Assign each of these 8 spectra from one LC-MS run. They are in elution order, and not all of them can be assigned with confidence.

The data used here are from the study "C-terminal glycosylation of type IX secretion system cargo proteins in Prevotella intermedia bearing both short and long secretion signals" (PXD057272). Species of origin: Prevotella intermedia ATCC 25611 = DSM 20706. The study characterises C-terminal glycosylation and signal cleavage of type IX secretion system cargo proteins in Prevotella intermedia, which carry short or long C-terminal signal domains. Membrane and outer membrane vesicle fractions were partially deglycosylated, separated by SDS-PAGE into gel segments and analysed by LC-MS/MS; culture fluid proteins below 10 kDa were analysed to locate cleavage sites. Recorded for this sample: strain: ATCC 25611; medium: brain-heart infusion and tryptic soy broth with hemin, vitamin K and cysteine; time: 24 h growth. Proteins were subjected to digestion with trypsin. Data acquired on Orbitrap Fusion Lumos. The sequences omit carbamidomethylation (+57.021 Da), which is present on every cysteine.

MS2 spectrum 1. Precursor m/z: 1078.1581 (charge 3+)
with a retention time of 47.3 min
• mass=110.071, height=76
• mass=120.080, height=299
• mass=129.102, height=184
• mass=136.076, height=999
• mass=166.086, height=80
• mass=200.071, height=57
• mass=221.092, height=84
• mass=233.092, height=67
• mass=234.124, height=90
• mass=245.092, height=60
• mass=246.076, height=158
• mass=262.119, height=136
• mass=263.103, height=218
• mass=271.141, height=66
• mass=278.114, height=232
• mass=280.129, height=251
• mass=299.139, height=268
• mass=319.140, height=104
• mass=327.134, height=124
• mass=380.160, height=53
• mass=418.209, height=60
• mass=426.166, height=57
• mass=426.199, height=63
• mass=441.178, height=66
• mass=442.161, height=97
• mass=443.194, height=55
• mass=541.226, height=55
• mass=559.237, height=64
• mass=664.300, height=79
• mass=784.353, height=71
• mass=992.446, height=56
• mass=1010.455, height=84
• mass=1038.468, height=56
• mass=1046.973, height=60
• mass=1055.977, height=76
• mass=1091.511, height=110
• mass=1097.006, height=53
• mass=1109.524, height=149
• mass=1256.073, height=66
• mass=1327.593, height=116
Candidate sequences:
- EDKADKDAHVW(diox)GVNLDGNNVNFGVYYNF: 40%
Labelled peaks:
• mass=110.071, height=76 (H immonium)
• mass=120.080, height=299 (F immonium)
• mass=129.102, height=184 (?)
• mass=136.076, height=999 (Y immonium)
• mass=166.086, height=80 (y1)
• mass=200.071, height=57 (?)
• mass=221.092, height=84 (?)
• mass=233.092, height=67 (?)
• mass=234.124, height=90 (?)
• mass=245.092, height=60 (?)
• mass=246.076, height=158 (?)
• mass=262.119, height=136 (y2-H2O)
• mass=263.103, height=218 (y2-NH3)
• mass=271.141, height=66 (internal-GVN)
• mass=278.114, height=232 (internal-YN)
• mass=280.129, height=251 (y2)
• mass=299.139, height=268 (internal-YY-CO)
• mass=319.140, height=104 (internal-NFG)
• mass=327.134, height=124 (internal-YY)
• mass=380.160, height=53 (?)
• mass=418.209, height=60 (internal-VNFG)
• mass=426.166, height=57 (y3-NH3)
• mass=426.199, height=63 (b4-H2O)
• mass=441.178, height=66 (internal-YYN)
• mass=442.161, height=97 (?)
• mass=443.194, height=55 (y3)
• mass=541.226, height=55 (b5-H2O)
• mass=559.237, height=64 (b5)
• mass=664.300, height=79 (b11 2+)
• mass=784.353, height=71 (b7-H2O)
• mass=992.446, height=56 (b9-H2O)
• mass=1010.455, height=84 (b9)
• mass=1038.468, height=56 (?)
• mass=1046.973, height=60 (b19-H2O 2+)
• mass=1055.977, height=76 (b19 2+)
• mass=1091.511, height=110 (b10-H2O)
• mass=1097.006, height=53 (b20-NH3 2+)
• mass=1109.524, height=149 (b10)
• mass=1256.073, height=66 (b23-NH3 2+)
• mass=1327.593, height=116 (b11)

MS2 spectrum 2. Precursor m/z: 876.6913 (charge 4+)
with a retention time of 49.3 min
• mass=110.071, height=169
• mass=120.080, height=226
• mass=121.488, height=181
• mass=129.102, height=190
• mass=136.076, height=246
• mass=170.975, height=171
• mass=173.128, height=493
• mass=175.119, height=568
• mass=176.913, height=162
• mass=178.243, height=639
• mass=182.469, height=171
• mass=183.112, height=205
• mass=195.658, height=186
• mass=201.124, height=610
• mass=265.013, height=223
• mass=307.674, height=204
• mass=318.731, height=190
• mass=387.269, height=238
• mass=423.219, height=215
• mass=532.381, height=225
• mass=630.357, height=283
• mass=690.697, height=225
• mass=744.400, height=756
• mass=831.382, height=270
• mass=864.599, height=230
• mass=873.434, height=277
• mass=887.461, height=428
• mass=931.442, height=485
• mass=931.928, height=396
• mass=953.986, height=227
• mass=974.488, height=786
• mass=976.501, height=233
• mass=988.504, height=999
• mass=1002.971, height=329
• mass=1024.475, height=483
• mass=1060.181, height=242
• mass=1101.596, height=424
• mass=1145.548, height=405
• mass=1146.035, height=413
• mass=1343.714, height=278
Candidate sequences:
- VTVGEVEHPM(ox)TEAHSIQWIELITE(me)NNEVLR: 30%
Labelled peaks:
• mass=110.071, height=169 (H immonium)
• mass=120.080, height=226 (?)
• mass=121.488, height=181 (?)
• mass=129.102, height=190 (?)
• mass=136.076, height=246 (?)
• mass=170.975, height=171 (?)
• mass=173.128, height=493 (a2)
• mass=175.119, height=568 (y1)
• mass=176.913, height=162 (?)
• mass=178.243, height=639 (?)
• mass=182.469, height=171 (?)
• mass=183.112, height=205 (b2-H2O)
• mass=195.658, height=186 (?)
• mass=201.124, height=610 (b2)
• mass=265.013, height=223 (?)
• mass=307.674, height=204 (?)
• mass=318.731, height=190 (?)
• mass=387.269, height=238 (y3)
• mass=423.219, height=215 (?)
• mass=532.381, height=225 (?)
• mass=630.357, height=283 (y5)
• mass=690.697, height=225 (?)
• mass=744.400, height=756 (y6)
• mass=831.382, height=270 (?)
• mass=864.599, height=230 (?)
• mass=873.434, height=277 (?)
• mass=887.461, height=428 (y7)
• mass=931.442, height=485 (b17 2+)
• mass=931.928, height=396 (?)
• mass=953.986, height=227 (?)
• mass=974.488, height=786 (?)
• mass=976.501, height=233 (?)
• mass=988.504, height=999 (y8)
• mass=1002.971, height=329 (?)
• mass=1024.475, height=483 (b18 2+)
• mass=1060.181, height=242 (?)
• mass=1101.596, height=424 (y9)
• mass=1145.548, height=405 (b20 2+)
• mass=1146.035, height=413 (?)
• mass=1343.714, height=278 (y11)

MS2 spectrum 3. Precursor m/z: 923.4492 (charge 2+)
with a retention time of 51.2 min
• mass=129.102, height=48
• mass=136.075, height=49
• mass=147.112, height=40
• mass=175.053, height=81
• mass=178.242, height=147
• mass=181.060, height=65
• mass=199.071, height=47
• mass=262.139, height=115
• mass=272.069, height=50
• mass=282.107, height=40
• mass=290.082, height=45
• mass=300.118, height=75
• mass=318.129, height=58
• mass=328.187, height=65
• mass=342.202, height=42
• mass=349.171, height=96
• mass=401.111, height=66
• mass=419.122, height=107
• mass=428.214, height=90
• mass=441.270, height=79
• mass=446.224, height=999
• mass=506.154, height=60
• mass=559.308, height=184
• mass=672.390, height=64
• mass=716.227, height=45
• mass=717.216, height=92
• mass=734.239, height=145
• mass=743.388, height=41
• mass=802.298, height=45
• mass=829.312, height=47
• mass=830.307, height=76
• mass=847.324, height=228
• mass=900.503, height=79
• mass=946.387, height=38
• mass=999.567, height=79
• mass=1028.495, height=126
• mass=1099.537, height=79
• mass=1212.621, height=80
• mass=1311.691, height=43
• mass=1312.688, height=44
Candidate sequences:
- (ac)-CSESNNIVEVIIPSDK: 85%
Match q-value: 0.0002
Order not fixed by the main ion series: C1-S2, E9-V10
Labelled peaks:
• mass=129.102, height=48 (y1-H2O)
• mass=136.075, height=49 (?)
• mass=147.112, height=40 (y1)
• mass=175.053, height=81 (a1)
• mass=178.242, height=147 (?)
• mass=181.060, height=65 (?)
• mass=199.071, height=47 (?)
• mass=262.139, height=115 (y2)
• mass=272.069, height=50 (b2-H2O)
• mass=282.107, height=40 (internal-PSD-H2O)
• mass=290.082, height=45 (b2)
• mass=300.118, height=75 (internal-PSD)
• mass=318.129, height=58 (?)
• mass=328.187, height=65 (internal-VEV)
• mass=342.202, height=42 (internal-IVE)
• mass=349.171, height=96 (y3)
• mass=401.111, height=66 (b3-H2O)
• mass=419.122, height=107 (b3)
• mass=428.214, height=90 (y4-H2O)
• mass=441.270, height=79 (internal-IVEV)
• mass=446.224, height=999 (y4)
• mass=506.154, height=60 (b4)
• mass=559.308, height=184 (y5)
• mass=672.390, height=64 (y6)
• mass=716.227, height=45 (b6-H2O)
• mass=717.216, height=92 (b6-NH3)
• mass=734.239, height=145 (b6)
• mass=743.388, height=41 (?)
• mass=802.298, height=45 (?)
• mass=829.312, height=47 (b7-H2O)
• mass=830.307, height=76 (?)
• mass=847.324, height=228 (b7)
• mass=900.503, height=79 (y8)
• mass=946.387, height=38 (b8)
• mass=999.567, height=79 (y9)
• mass=1028.495, height=126 (?)
• mass=1099.537, height=79 (?)
• mass=1212.621, height=80 (?)
• mass=1311.691, height=43 (?)
• mass=1312.688, height=44 (?)

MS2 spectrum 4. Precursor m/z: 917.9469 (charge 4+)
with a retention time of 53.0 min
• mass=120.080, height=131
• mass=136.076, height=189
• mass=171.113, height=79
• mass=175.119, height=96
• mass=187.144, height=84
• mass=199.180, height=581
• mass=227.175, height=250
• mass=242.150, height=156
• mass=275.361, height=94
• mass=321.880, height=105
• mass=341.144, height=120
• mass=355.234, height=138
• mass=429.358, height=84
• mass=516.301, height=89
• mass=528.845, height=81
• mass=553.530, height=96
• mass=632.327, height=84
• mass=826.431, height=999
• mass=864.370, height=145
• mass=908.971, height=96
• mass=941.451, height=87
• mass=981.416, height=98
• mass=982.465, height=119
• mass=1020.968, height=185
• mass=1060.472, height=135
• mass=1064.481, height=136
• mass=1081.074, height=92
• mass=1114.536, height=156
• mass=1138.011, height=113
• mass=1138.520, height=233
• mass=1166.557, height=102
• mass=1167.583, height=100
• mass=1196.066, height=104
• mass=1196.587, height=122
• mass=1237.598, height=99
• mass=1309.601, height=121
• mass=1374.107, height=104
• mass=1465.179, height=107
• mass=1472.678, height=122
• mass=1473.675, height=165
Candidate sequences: unassigned

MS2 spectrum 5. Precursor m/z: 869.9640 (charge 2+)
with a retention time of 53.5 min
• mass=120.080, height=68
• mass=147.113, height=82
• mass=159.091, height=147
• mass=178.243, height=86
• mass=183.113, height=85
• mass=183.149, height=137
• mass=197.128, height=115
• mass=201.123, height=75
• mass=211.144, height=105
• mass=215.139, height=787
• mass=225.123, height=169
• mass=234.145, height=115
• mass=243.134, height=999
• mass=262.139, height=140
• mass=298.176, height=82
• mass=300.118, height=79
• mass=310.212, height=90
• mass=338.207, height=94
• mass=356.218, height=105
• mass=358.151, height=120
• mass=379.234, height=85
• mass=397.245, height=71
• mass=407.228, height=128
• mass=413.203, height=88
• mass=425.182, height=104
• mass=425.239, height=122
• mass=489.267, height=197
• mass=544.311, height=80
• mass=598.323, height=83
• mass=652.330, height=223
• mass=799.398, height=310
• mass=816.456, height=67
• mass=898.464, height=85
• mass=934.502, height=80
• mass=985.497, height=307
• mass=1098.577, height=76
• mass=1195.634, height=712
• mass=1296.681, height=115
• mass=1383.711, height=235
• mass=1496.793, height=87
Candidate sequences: no reliable match

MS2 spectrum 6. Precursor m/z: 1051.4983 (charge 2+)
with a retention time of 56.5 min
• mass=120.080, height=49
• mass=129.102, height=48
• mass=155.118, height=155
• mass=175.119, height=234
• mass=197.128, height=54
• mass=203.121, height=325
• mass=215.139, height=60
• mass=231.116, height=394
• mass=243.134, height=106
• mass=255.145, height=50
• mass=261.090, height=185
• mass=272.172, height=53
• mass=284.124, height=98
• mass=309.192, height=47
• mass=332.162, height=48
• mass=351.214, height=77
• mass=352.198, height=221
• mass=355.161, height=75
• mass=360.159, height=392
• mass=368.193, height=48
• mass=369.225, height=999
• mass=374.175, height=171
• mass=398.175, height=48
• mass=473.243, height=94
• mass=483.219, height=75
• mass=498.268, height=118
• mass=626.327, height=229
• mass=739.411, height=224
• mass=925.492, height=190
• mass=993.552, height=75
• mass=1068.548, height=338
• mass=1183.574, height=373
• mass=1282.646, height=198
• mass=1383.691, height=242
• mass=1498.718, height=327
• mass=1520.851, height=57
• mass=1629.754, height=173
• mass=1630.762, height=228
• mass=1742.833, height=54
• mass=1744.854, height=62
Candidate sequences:
- VMELMDTVDE(me)WIQEPPR: 90%
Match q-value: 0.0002
Order not fixed by the main ion series: V1-M2
Labelled peaks:
• mass=120.080, height=49 (?)
• mass=129.102, height=48 (?)
• mass=155.118, height=155 (?)
• mass=175.119, height=234 (y1)
• mass=197.128, height=54 (?)
• mass=203.121, height=325 (a2)
• mass=215.139, height=60 (internal-EL-CO)
• mass=231.116, height=394 (b2)
• mass=243.134, height=106 (internal-EL)
• mass=255.145, height=50 (y2-NH3)
• mass=261.090, height=185 (internal-ME)
• mass=272.172, height=53 (y2)
• mass=284.124, height=98 (?)
• mass=309.192, height=47 (?)
• mass=332.162, height=48 (a3)
• mass=351.214, height=77 (y3-H2O)
• mass=352.198, height=221 (y3-NH3)
• mass=355.161, height=75 (internal-QEP)
• mass=360.159, height=392 (b3)
• mass=368.193, height=48 (?)
• mass=369.225, height=999 (y3)
• mass=374.175, height=171 (internal-MEL)
• mass=398.175, height=48 (?)
• mass=473.243, height=94 (b4)
• mass=483.219, height=75 (?)
• mass=498.268, height=118 (y4)
• mass=626.327, height=229 (y5)
• mass=739.411, height=224 (y6)
• mass=925.492, height=190 (y7)
• mass=993.552, height=75 (?)
• mass=1068.548, height=338 (y8)
• mass=1183.574, height=373 (y9)
• mass=1282.646, height=198 (y10)
• mass=1383.691, height=242 (y11)
• mass=1498.718, height=327 (y12)
• mass=1520.851, height=57 (?)
• mass=1629.754, height=173 (y13)
• mass=1630.762, height=228 (y13 isotope)
• mass=1742.833, height=54 (y14)
• mass=1744.854, height=62 (?)

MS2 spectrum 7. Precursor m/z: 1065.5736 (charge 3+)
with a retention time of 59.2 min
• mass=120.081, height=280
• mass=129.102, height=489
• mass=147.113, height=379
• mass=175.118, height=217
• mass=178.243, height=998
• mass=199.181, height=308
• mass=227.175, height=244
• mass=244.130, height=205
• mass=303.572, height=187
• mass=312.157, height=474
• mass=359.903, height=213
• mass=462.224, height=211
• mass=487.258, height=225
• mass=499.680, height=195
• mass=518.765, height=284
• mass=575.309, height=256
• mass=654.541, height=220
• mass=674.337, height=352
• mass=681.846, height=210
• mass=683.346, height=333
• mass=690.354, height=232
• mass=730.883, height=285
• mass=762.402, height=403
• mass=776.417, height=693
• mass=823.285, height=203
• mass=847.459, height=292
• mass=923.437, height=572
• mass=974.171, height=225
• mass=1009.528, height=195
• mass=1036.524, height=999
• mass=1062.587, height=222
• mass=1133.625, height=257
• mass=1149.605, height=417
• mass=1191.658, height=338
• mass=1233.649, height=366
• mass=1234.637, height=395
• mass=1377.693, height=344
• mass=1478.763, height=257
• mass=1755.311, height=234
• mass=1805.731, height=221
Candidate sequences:
- RLYNM(ox)TAGIIESLLLIEDASKAPE(me)LFEK: 10%
- RLYNM(ox)TAGIIESLLLLEDASKAPE(me)LFEK: 10%
- RLYNM(ox)TAGIIESLLLIEDASKAPELFE(me)K: 10%
Labelled peaks, assuming the first:
• mass=120.081, height=280 (F immonium)
• mass=129.102, height=489 (y1-H2O)
• mass=147.113, height=379 (y1)
• mass=175.118, height=217 (?)
• mass=178.243, height=998 (?)
• mass=199.181, height=308 (internal-II-CO)
• mass=227.175, height=244 (internal-II)
• mass=244.130, height=205 (?)
• mass=303.572, height=187 (?)
• mass=312.157, height=474 (internal-APE(me))
• mass=359.903, height=213 (?)
• mass=462.224, height=211 (b8 2+)
• mass=487.258, height=225 (?)
• mass=499.680, height=195 (?)
• mass=518.765, height=284 (b9 2+)
• mass=575.309, height=256 (b10 2+)
• mass=654.541, height=220 (?)
• mass=674.337, height=352 (b12-H2O 2+)
• mass=681.846, height=210 (?)
• mass=683.346, height=333 (b12 2+)
• mass=690.354, height=232 (?)
• mass=730.883, height=285 (b13-H2O 2+)
• mass=762.402, height=403 (?)
• mass=776.417, height=693 (y6)
• mass=823.285, height=203 (?)
• mass=847.459, height=292 (y7)
• mass=923.437, height=572 (b8)
• mass=974.171, height=225 (?)
• mass=1009.528, height=195 (?)
• mass=1036.524, height=999 (b9)
• mass=1062.587, height=222 (y9)
• mass=1133.625, height=257 (y10)
• mass=1149.605, height=417 (b10)
• mass=1191.658, height=338 (y22-H2O 2+)
• mass=1233.649, height=366 (?)
• mass=1234.637, height=395 (?)
• mass=1377.693, height=344 (y12)
• mass=1478.763, height=257 (b13)
• mass=1755.311, height=234 (?)
• mass=1805.731, height=221 (?)

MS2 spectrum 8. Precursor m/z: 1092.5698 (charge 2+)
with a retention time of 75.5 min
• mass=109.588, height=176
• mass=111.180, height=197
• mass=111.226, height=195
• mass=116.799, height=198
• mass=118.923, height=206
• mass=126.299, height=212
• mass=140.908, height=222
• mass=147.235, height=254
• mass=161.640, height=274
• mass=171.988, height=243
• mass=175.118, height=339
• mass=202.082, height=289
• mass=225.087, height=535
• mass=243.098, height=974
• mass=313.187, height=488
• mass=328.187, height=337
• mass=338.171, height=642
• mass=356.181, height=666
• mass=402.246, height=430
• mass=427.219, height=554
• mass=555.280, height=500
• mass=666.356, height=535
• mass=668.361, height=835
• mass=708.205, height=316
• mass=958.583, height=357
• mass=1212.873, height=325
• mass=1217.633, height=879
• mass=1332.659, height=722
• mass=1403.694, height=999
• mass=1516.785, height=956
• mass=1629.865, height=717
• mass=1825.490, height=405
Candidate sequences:
- (ac)-EALAQLLADFQIYYTNLR: 90%
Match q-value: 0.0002
Order not fixed by the main ion series: E1-A2, F10-Y13, Y14-T15, N16-L17
Labelled peaks:
• mass=109.588, height=176 (?)
• mass=111.180, height=197 (?)
• mass=111.226, height=195 (?)
• mass=116.799, height=198 (?)
• mass=118.923, height=206 (?)
• mass=126.299, height=212 (?)
• mass=140.908, height=222 (?)
• mass=147.235, height=254 (?)
• mass=161.640, height=274 (?)
• mass=171.988, height=243 (?)
• mass=175.118, height=339 (y1)
• mass=202.082, height=289 (?)
• mass=225.087, height=535 (b2-H2O)
• mass=243.098, height=974 (b2)
• mass=313.187, height=488 (internal-LAQ)
• mass=328.187, height=337 (a3)
• mass=338.171, height=642 (b3-H2O)
• mass=356.181, height=666 (b3)
• mass=402.246, height=430 (y3)
• mass=427.219, height=554 (b4)
• mass=555.280, height=500 (b5)
• mass=666.356, height=535 (y5)
• mass=668.361, height=835 (b6)
• mass=708.205, height=316 (?)
• mass=958.583, height=357 (?)
• mass=1212.873, height=325 (?)
• mass=1217.633, height=879 (y9)
• mass=1332.659, height=722 (y10)
• mass=1403.694, height=999 (y11)
• mass=1516.785, height=956 (y12)
• mass=1629.865, height=717 (y13)
• mass=1825.490, height=405 (?)